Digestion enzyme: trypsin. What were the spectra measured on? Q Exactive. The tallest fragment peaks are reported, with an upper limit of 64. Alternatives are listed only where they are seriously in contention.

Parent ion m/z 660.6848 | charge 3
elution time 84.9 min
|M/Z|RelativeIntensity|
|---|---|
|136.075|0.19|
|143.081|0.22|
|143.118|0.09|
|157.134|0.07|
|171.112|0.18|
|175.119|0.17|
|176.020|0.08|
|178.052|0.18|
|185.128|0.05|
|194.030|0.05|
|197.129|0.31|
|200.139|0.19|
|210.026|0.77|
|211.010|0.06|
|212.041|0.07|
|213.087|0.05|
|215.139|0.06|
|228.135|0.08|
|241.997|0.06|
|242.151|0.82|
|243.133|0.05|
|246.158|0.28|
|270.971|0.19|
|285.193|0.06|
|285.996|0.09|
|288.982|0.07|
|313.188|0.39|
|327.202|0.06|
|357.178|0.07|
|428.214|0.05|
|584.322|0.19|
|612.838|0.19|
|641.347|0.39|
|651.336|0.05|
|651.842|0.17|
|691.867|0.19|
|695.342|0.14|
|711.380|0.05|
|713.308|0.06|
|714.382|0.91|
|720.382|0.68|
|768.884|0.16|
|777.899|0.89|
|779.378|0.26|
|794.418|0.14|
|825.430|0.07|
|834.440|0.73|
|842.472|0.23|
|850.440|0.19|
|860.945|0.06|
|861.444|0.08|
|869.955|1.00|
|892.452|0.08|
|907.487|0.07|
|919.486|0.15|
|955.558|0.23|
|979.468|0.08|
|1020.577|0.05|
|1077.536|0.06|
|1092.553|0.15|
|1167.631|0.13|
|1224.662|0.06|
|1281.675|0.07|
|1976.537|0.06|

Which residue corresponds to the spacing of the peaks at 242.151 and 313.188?
Observed difference: 71.037. Matching residue: alanine (A). Residue mass: 71.037.

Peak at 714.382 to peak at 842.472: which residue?
The match is lysine (K): gap 128.090, residue mass 128.095.

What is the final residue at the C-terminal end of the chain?
Arginine (R).

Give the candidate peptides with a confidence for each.
AAVALDGTGGPDLKPEIEAR
ID confidence: confident

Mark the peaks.
143.081 = b2, 143.118 = internal AV-CO, 157.134 = internal AL-CO, 171.112 = internal AV, 175.119 = y1, 185.128 = internal AL, 213.087 = internal PD, 215.139 = internal EI-CO, 242.151 = b3, 243.133 = internal EI, 246.158 = y2, 285.193 = a4, 313.188 = b4, 357.178 = internal ALDG, 584.322 = y10++, 612.838 = y11++, 641.347 = y12++, 691.867 = y13++, 711.380 = y14-H2O++, 714.382 = y6, 720.382 = y14++, 768.884 = y15-H2O++, 777.899 = y15++, 794.418 = b17-H2O++, 834.440 = y16++, 842.472 = y7, 860.945 = y17-H2O++, 861.444 = y17-NH3++, 869.955 = y17++, 892.452 = b11-H2O, 919.486 = y18++, 955.558 = y8, 1167.631 = y10, 1224.662 = y11, 1281.675 = y12

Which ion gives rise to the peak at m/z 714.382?
m/z 714.382 is labelled y6, which refers to the last 6 residues (PEIEAR), charge 1+.

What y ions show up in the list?
y1, y2, y6, y7, y8, y10, y11, y12, y13, y14, y15, y16, y17 and y18.

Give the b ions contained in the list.
b2, b3 and b4.

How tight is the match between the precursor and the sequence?
Calculated m/z 660.6847 implies an error of +0.1 ppm.